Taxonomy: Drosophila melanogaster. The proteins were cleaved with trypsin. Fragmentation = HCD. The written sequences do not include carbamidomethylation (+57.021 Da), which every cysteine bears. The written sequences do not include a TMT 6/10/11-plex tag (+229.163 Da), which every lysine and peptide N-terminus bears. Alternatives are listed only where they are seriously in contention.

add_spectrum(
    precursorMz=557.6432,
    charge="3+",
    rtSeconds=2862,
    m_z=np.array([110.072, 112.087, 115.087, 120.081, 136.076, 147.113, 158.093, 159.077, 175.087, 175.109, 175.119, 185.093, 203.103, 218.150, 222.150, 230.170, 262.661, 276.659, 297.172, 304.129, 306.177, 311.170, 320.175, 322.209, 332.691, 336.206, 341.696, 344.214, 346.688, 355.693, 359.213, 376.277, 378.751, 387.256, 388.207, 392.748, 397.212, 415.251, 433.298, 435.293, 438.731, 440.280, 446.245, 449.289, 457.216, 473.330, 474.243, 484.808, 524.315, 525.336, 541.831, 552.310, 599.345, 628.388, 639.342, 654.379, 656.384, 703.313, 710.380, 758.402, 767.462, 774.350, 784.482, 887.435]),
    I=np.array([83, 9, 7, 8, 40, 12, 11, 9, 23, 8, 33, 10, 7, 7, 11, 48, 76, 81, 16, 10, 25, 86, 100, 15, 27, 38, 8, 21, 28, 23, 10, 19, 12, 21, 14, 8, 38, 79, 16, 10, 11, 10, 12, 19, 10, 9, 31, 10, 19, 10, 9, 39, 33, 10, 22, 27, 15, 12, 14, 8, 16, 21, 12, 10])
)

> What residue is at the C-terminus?
The residue is arginine (R).

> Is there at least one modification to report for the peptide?
No reportable modification.

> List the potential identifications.
#1 GRVEIIANDQGNR	0.99

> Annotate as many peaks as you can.
- y1, 175.12
- y4, 474.24
- y6, 703.31
- y7, 774.35
- y8, 887.44
- b2++, 222.15
- b4++, 336.21
- b5, 784.48
- b5++, 392.75
- b6++, 449.29
- b7++, 484.81
- b8++, 541.83
- b9++, 599.35
- y1-NH3, 158.09
- y4-NH3, 457.22
- b3-NH3, 525.34
- b4-NH3, 654.38
- b5-NH3, 767.46
- immonium R-NH3, 112.09
- intact tag, 230.17

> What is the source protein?
Endoplasmic reticulum chaperone BiP (Hsc70-3, P29844), residues 49 to 61.